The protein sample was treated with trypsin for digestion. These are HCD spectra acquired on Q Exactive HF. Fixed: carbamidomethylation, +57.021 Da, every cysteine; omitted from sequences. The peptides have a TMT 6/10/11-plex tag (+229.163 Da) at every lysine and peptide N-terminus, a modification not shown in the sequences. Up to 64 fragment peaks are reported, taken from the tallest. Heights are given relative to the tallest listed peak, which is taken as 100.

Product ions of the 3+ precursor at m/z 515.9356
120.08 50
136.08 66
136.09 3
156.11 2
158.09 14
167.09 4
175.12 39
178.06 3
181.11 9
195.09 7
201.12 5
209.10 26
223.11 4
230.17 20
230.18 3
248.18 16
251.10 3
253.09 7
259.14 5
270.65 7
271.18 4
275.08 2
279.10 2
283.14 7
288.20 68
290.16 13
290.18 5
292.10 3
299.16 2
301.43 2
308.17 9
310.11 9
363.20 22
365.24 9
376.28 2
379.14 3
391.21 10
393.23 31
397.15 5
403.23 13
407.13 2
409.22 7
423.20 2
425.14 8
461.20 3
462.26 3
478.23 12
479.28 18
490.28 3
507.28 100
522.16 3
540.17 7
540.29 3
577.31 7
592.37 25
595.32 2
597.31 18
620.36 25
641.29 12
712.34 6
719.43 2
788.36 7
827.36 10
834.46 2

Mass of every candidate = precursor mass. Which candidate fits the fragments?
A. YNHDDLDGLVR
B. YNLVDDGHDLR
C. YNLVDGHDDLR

B: YNLVDDGHDLR.

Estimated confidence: high, 99%
Fragment annotation: 175.12 y1 | 288.20 y2 | 403.23 y3 | 540.29 y4 | 270.65 y4 2+ | 597.31 y5 | 299.16 y5 2+ | 712.34 y6 | 827.36 y7 | 393.23 b1 | 507.28 b2 | 620.36 b3 | 719.43 b4 | 834.46 b5 | 158.09 y1-NH3 | 271.18 y2-NH3 | 365.24 a1 | 479.28 a2 | 592.37 a3 | 167.09 internal GH-CO | 195.09 internal GH | 253.09 internal HD | 310.11 internal DGH | 423.20 internal GHDL | 425.14 internal DDGH | 136.08 imm Y | 230.17 whole tag